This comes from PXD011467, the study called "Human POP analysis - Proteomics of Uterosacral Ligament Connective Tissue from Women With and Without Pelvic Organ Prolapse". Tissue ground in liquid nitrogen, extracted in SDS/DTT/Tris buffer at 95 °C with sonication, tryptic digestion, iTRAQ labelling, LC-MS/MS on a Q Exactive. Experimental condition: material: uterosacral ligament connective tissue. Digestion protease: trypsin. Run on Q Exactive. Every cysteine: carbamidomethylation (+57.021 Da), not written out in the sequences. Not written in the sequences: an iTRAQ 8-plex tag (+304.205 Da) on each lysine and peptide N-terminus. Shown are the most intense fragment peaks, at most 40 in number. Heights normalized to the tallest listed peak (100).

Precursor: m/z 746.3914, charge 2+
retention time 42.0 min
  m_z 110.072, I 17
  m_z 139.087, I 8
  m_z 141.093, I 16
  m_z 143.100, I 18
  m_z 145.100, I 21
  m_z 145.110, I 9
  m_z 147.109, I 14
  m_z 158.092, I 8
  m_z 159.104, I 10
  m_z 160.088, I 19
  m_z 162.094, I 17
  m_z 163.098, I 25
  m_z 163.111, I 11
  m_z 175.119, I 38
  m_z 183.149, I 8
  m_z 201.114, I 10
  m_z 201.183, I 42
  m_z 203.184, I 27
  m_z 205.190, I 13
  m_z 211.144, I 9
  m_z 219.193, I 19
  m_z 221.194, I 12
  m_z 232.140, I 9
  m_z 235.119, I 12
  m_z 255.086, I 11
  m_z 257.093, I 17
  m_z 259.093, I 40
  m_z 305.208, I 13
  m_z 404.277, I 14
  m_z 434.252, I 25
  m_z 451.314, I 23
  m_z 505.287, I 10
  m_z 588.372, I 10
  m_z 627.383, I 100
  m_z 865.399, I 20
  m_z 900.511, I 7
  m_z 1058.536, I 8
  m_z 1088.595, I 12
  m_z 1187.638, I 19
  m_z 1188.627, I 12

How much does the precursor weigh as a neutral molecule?
1490.768 Da, where the mass equals 2 times (m/z − 1.00728).

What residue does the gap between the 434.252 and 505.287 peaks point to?
With a residue mass of 71.037, alanine (A) matches the gap of 71.035.

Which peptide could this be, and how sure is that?
1. EAMNDPLLER, confident, 99%

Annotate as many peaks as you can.
627.383 y5
175.119 y1
434.252 b1
865.399 b5
1188.627 b8
505.287 b2
158.092 y1-NH3
1058.536 y9

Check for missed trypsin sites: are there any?
None were missed.

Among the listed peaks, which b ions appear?
b1, b2, b5 and b8.

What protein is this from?
ATP-dependent RNA helicase DHX15 (DHX15, O43143), residues 244 to 253.